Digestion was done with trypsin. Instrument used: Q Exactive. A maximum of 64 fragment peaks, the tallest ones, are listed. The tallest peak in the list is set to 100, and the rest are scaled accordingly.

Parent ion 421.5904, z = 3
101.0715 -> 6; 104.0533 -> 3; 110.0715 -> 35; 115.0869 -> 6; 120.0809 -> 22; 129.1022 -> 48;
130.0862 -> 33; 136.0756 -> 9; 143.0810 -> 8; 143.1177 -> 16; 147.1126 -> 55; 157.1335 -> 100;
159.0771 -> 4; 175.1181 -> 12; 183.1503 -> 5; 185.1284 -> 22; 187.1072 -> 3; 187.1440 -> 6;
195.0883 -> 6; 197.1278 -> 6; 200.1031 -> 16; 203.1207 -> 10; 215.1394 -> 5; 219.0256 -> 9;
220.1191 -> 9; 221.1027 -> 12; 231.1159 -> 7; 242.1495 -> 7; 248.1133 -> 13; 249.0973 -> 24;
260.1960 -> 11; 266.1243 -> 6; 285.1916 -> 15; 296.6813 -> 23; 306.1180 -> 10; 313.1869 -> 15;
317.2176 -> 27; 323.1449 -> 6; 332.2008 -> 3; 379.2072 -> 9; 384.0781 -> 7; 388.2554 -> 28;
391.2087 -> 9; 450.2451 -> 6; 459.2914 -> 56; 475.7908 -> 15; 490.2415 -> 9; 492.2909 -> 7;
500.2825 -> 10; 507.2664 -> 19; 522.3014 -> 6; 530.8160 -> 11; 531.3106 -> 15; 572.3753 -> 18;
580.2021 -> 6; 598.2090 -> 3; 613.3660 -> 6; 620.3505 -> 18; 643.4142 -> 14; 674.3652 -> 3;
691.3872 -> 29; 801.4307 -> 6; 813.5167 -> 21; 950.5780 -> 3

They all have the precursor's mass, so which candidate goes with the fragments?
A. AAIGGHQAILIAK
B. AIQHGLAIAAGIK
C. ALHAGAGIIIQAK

B

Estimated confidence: 0.99
Interpreted peaks:
147.1126: y1+
260.1960: y2+
317.2176: y3+
388.2554: y4+
459.2914: y5+
572.3753: y6+
643.4142: y7+
813.5167: y9+
950.5780: y10+
475.7908: y10++
185.1284: b2+
313.1869: b3+
450.2451: b4+
507.2664: b5+
620.3505: b6+
691.3872: b7+
129.1022: y1-H2O+
130.0862: y1-NH3+
531.3106: y11-NH3++
490.2415: b5-NH3+
674.3652: b7-NH3+
157.1335: a2+
285.1916: a3+
115.0869: int. AA-CO
143.0810: int. AA
195.0883: int. HG
200.1031: int. AAG
242.1495: int. IQ
266.1243: int. QH
323.1449: int. QHG
379.2072: int. IQH
101.0715: imm(Q)
110.0715: imm(H)